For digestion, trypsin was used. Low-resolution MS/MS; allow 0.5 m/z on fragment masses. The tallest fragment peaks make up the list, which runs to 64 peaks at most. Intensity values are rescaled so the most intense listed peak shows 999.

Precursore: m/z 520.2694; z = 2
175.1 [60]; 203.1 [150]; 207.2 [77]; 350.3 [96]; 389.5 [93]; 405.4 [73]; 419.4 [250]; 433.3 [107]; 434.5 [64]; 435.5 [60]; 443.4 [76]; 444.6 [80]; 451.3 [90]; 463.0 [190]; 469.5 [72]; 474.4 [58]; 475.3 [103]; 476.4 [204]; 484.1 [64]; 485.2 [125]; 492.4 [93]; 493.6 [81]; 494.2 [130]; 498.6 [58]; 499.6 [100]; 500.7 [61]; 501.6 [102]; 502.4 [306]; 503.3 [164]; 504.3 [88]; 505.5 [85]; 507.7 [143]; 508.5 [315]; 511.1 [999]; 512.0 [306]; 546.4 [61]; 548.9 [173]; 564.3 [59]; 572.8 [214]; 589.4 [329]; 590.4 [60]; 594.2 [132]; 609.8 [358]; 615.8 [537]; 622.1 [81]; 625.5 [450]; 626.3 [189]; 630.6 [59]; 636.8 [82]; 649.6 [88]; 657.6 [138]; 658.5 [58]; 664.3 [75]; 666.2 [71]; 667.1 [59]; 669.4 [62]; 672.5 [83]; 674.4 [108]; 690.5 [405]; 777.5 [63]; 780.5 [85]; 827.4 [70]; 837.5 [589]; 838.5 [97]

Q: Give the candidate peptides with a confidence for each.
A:
1. SDFTLDITK: 98%

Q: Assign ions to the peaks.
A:
a2 175.1
b2 203.1
b3 350.3
y7^2 419.4
b4-H2O 433.3
b4 451.3
y4 476.4
parent-H2O^2 511.1
b5-H2O 546.4
b5 564.3
y5 589.4
y5 M+1 590.4
y6 690.5
y7 837.5
y7 M+1 838.5

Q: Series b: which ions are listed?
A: b2, b3, b4 and b5.

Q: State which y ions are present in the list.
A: y4, y5, y6 and y7.

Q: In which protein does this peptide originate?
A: Glutamate receptor 1 (A0A8W8J3N2), residues 381 to 389 (not unique: other genes encoding it, 1).

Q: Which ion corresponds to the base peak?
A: That peak, m/z 511.1, is parent-H2O^2: the whole peptide after loss of water.